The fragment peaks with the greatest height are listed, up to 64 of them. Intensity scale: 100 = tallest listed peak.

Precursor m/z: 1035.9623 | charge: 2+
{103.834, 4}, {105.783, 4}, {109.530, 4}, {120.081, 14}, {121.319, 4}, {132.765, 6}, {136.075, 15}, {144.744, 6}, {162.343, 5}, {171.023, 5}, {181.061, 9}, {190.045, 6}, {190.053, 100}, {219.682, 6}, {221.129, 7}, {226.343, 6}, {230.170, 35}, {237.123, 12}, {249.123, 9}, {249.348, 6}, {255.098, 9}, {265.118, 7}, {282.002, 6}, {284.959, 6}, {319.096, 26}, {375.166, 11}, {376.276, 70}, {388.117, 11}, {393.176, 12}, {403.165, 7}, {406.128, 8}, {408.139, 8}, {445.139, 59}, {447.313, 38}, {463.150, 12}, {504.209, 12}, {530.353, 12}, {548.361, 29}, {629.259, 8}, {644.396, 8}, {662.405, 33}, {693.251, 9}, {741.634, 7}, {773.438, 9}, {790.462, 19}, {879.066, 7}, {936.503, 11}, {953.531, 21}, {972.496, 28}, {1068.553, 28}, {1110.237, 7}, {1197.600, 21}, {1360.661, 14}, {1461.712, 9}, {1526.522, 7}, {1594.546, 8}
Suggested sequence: (ac)-M(ox)ESGFTYEDYQNTAK(tmt)
P(correct): 99%
Error: +0.5 ppm
Explained intensity: 79%
Bond coverage: 14 of 14
Source protein: Purine nucleoside phosphorylase (PNP, A0A8C0S933)
Location: 1-15
Taxon: Canis lupus
Order not shown by the fragments: none
Ions assigned:
376.276 y1
447.313 y2
548.361 y3
662.405 y4
790.462 y5
953.531 y6
1068.553 y7
1197.600 y8
1360.661 y9
1461.712 y10
190.053 b1
319.096 b2
406.128 b3
463.150 b4
530.353 y3-H2O
644.396 y4-H2O
773.438 y5-NH3
936.503 y6-NH3
255.098 b2-CH4SO
388.117 b3-H2O
445.139 b4-H2O
693.251 b6-H2O
221.129 int FT-CO
237.123 int TY-CO
249.123 int FT
265.118 int TY
393.176 int SGFT
408.139 int YED
120.081 imm(F)
136.075 imm(Y)
230.170 intact tag

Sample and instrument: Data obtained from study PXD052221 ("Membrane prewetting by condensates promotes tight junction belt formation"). The sample was taken from Canis lupus familiaris. Recorded for this sample: strain: MDCK-II. Digest: trypsin. The mass spectrometer used for acquisition was Orbitrap Fusion Lumos.